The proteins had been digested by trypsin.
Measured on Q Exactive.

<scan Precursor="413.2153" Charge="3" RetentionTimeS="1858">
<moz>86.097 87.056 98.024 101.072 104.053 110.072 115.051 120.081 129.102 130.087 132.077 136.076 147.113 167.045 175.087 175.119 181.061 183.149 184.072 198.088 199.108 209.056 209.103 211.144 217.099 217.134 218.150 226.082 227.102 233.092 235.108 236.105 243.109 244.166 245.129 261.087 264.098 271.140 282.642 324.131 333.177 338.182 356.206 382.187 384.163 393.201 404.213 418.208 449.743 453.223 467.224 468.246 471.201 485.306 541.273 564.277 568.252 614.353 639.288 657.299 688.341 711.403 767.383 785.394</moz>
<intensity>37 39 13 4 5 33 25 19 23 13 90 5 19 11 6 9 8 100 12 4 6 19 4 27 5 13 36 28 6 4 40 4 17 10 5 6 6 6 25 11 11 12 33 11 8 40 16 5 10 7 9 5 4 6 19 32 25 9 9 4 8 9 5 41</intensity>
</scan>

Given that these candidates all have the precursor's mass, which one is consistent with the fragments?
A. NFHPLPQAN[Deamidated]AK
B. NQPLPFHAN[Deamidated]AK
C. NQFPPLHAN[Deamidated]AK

Option B. Number of matched b and y ions: 4 for A, 11 for B and 7 for C.

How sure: almost certain, 99%
Fragment matches: 86.10 = imm(L/I) | 87.06 = a1 | 101.07 = imm(Q) | 110.07 = imm(H) | 120.08 = imm(F) | 129.10 = y1-H2O | 130.09 = y1-NH3 | 147.11 = y1 | 218.15 = y2 | 226.08 = b2-NH3 | 243.11 = b2 | 271.14 = y5^2+ | 324.13 = HAN[Deamidated] internal | 333.18 = y3 | 382.19 = PFH internal | 393.20 = y7^2+ | 404.21 = y4 | 449.74 = y8^2+ | 453.22 = PFHA internal | 471.20 = FHAN[Deamidated] internal | 541.27 = y5 | 568.25 = PFHAN[Deamidated] internal | 639.29 = PFHAN[Deamidated]A internal | 688.34 = y6 | 785.39 = y7